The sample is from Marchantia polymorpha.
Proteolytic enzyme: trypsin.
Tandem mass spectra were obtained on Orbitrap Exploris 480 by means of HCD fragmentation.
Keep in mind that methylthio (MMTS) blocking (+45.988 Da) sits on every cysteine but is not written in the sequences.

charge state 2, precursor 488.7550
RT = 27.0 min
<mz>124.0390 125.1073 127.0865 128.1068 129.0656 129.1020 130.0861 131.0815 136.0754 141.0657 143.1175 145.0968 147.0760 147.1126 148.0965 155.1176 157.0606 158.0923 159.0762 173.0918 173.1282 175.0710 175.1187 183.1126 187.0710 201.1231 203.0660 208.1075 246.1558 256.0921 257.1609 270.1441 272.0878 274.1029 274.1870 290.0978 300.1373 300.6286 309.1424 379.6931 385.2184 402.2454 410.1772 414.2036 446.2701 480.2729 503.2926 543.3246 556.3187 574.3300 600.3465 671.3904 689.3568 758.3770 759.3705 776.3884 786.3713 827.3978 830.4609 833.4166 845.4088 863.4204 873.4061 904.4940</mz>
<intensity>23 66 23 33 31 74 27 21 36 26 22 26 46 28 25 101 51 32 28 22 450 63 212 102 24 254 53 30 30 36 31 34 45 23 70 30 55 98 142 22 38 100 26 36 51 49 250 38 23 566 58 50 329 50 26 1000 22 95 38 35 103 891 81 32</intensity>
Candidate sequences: {"LSSDATQVR": "99%"}
Calculated mass: 975.4985 Da | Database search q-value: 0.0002 | Order taken from the database: none
Matched peaks: {"145.10": "internal AT-CO", "147.08": "internal SS-CO", "157.06": "internal SS-H2O", "158.09": "y1-NH3", "159.08": "internal DA-CO", "173.09": "internal AT", "173.13": "a2", "175.07": "internal SS", "175.12": "y1", "183.11": "b2-H2O", "187.07": "internal DA", "201.12": "b2", "203.07": "internal SD", "256.09": "internal SDA-H2O", "257.16": "y2-NH3", "270.14": "b3-H2O", "272.09": "internal SSD-H2O", "274.10": "internal SDA", "274.19": "y2", "290.10": "internal SSD", "379.69": "y7-H2O++", "385.22": "y3-NH3", "402.25": "y3", "503.29": "y4", "556.32": "y5-H2O", "574.33": "y5", "689.36": "y6", "758.38": "y7-H2O", "776.39": "y7", "845.41": "y8-H2O", "863.42": "y8"}